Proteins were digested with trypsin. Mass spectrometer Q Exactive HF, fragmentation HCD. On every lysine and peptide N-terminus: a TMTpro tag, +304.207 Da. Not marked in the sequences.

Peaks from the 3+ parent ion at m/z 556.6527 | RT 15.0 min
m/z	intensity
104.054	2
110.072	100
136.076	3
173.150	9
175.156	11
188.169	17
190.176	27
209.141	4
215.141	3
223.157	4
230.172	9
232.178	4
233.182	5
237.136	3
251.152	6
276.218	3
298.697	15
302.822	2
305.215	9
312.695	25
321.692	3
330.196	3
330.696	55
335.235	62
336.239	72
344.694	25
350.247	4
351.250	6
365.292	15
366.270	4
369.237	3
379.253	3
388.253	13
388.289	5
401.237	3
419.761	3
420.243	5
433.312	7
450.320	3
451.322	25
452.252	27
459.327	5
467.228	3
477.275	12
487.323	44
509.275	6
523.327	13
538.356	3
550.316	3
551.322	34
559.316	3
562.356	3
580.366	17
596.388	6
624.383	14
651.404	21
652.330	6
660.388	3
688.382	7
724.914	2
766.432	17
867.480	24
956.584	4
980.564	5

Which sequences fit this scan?
M(+15.99)VHLTDAEK (0.99)

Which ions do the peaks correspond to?
y1+ at 451.322 | y2+ at 580.366 | y3+ at 651.404 | y4+ at 766.432 | y5+ at 867.480 | y6+ at 980.564 | y7++ at 559.316 | b1+ at 452.252 | b2+ at 551.322 | b3+ at 688.382 | b3++ at 344.694 | b4++ at 401.237 | b6++ at 509.275 | y1-H2O+ at 433.312 | y2-H2O+ at 562.356 | y7-H2O++ at 550.316 | b2-CH4SO+ at 487.323 | b3-CH4SO+ at 624.383 | a2+ at 523.327 | a3+ at 660.388 | int. HLTD at 467.228 | imm(M) at 104.054 | imm(H) at 110.072 | cleaved tag at 305.215

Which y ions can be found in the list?
y1, y2, y3, y4, y5, y6 and y7.

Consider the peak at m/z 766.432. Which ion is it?
The peak at m/z 766.432 belongs to y4+, i.e. the last 4 residues (DAEK), charge 1+.